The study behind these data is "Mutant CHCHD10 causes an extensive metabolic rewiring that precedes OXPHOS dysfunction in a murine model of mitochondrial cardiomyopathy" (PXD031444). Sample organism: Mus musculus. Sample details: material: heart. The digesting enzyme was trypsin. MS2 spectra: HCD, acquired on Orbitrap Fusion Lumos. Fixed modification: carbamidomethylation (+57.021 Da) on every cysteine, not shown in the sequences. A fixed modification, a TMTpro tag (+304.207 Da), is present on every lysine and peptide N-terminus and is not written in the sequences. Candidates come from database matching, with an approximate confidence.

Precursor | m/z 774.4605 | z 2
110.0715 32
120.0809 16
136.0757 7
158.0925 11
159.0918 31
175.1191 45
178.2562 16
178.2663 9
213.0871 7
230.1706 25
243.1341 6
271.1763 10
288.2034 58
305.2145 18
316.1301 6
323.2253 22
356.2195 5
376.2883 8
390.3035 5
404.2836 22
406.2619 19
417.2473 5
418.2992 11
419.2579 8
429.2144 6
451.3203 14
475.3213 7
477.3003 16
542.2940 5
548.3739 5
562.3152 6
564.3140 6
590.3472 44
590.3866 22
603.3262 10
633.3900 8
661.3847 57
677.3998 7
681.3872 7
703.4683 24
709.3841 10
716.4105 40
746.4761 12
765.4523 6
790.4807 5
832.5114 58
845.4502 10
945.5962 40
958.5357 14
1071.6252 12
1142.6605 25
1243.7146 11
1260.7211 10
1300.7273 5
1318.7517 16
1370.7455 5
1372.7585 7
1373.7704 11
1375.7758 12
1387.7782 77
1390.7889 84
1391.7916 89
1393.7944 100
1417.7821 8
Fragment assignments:
175.1191 y1 +R
288.2034 y2 +L
417.2473 y3 +E
603.3262 y4 +W
716.4105 y5 +L
845.4502 y6 +E
958.5357 y7 +L
1071.6252 y8 +L
1142.6605 y9 +A
406.2619 b1 +T
477.3003 b2 +A
590.3866 b3 +L
703.4683 b4 +L
832.5114 b5 +E
945.5962 b6 +L
1260.7211 b8 +WE
158.0925 y1-NH3
271.1763 y2-NH3
765.4523 precursor-H2O^2
356.2195 internal LLE
429.2144 internal ELW
159.0918 immonium W
305.2145 intact tag
Best candidate: TALLELWELR
Assignment confidence: 99%
Runners-up: none
Molecular formula: C66[13C]7H119N15[15N]2O19 | Mass error: +1.3 ppm | Backbone bonds with an ion: 9 of 9 | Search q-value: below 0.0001 | Protein: Spectrin alpha chain, non-erythrocytic 1 (Sptan1, P16546) | Organism: Mus musculus | Order not shown by the fragments: none